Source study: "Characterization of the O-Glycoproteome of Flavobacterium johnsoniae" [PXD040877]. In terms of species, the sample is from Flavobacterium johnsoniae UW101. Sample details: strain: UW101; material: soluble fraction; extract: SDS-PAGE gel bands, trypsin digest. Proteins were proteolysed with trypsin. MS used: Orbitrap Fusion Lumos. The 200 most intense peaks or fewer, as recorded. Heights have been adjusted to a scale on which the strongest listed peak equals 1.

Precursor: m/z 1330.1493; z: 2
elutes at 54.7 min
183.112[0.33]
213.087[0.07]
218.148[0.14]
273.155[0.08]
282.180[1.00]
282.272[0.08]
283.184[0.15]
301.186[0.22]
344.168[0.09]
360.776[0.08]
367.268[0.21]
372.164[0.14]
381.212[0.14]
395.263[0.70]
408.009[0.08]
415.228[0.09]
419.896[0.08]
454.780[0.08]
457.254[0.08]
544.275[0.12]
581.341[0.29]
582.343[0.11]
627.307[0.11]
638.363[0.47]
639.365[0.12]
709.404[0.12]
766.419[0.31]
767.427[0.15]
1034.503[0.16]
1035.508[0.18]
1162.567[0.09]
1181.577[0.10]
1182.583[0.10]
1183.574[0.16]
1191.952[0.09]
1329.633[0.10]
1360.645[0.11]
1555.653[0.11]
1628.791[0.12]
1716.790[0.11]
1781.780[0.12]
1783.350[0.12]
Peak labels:
218.148 → y2 +AK
381.212 → y3 +Y
544.275 → y4 +Y
183.112 → b2 +(+26.02)-VG
282.180 → b3 +V
395.263 → b4 +I
581.341 → b5 +W
638.363 → b6 +G
709.404 → b7 +A
766.419 → b8 +G
627.307 → y5-64
367.268 → a4
372.164 → int WGAG
283.184 → b3 isotope
582.343 → b5 isotope
639.365 → b6 isotope
767.427 → b8 isotope
Suggested sequence: (+26.02)-VGVIWGAGIGGLETFQEEVM(+15.99)YYAK (prob. 40%)
Observed mass: 2658.284 Da